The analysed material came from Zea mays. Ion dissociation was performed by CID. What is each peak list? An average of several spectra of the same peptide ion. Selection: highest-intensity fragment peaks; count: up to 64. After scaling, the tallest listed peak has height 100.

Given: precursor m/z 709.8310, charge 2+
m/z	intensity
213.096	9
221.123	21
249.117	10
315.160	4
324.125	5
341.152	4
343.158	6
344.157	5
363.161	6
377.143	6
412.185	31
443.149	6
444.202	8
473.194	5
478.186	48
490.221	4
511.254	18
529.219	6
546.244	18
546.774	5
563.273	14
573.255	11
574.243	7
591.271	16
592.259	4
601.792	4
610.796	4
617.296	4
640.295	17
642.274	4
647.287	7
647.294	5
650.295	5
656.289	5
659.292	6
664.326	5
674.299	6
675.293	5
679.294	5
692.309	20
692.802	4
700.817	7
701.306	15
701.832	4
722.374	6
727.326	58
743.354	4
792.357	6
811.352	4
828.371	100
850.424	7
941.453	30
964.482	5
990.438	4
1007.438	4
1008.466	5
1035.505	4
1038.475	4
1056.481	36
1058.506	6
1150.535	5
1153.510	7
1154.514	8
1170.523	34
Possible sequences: {"TFNDLTSEVAQGH": "almost certain, 99%"}
Mods: none | Residues whose order the peaks leave open: G12-H13
Explained peaks:
213.10: y2
341.15: y3
412.19: y4
511.25: y5
640.30: y6
727.33: y7
828.37: y8
941.45: y9
1056.48: y10
1170.52: y11
659.29: y12++
249.12: b2
363.16: b3
478.19: b4
591.27: b5
692.31: b6
324.13: y3-NH3
811.35: y8-NH3
1038.48: y10-H2O
650.30: y12-H2O++
573.26: b5-H2O
574.24: b5-NH3
674.30: b6-H2O
675.29: b6-NH3
990.44: b9-NH3
221.12: a2
563.27: a5
664.33: a6
700.82: precursor-H2O++
701.31: precursor-NH3++
343.16: int(NDL)
377.14: int(FND)
444.20: int(NDLT)
490.22: int(FNDL)